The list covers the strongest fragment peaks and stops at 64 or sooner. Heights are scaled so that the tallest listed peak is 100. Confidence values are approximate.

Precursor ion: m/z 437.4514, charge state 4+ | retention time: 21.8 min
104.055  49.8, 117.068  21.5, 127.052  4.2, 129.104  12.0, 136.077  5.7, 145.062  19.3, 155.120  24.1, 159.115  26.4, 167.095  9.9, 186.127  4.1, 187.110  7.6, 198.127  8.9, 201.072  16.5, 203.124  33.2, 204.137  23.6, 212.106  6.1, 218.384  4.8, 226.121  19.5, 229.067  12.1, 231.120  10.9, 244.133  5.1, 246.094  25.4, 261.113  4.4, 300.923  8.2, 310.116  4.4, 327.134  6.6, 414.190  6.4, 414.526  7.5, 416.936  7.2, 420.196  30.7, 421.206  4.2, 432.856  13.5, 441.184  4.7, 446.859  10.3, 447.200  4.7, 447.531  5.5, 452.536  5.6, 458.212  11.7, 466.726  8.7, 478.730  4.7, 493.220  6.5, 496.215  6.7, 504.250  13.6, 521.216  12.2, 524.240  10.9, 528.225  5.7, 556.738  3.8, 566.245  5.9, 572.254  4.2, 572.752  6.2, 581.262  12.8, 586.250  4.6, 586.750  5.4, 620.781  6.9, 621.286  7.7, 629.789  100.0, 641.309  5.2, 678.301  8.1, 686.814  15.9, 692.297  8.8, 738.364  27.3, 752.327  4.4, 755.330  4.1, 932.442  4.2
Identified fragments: y2 +GK at 204.137; y3^2 +E at 167.095; y6 +GGG at 504.250; y7 +H at 641.309; y8 +P at 738.364; y9 +H[Carbamidomethyl] at 932.442; y9^2 at 466.726; y10^2 +D at 524.240; y11^2 +N at 581.262; y12^2 +P at 629.789; y12^3 at 420.196; y13^2 +N at 686.814; y13^3 at 458.212; y14^2 +M at 752.327; b2 +GS at 145.062; b3 +V at 244.133; y1-18 at 129.104; y2-18 at 186.127; y2-17 at 187.110; y11-18^2 at 572.254; y11-17^2 at 572.752; y12-18^2 at 620.781; y12-17^2 at 621.286; y13-17^2 at 678.301; b2-18 at 127.052; b3-18 at 226.121; b9-18^2 at 496.215; a2 at 117.068; int VM-28 at 203.124; int NP at 212.106; int VM at 231.120; int MN at 246.094; int PND at 327.134; int PNDH[Carbamidomethyl] at 521.216; int PNDH[Carbamidomethyl]PH at 755.330; immonium M at 104.055
Interpretation: GSVMNPNDH[Carbamidomethyl]PHGGGEGK
Probability: 0.90
Other contenders: none close
PTMs: carbamidomethylation on H9 | Molecular formula: C70H107N25O26S | Theoretical neutral mass: 1745.7540 Da | Mass error: +12.9 ppm | Share of listed intensity explained: 71% | Bonds covered: 12 of 16

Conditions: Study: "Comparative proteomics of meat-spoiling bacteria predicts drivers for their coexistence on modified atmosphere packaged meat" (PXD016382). Experimental condition: material: bacterial cells; medium: meat simulation medium; time: exponential growth phase. Proteins were cut into peptides with trypsin. How were the spectra acquired? On Q Exactive HF-X, using HCD.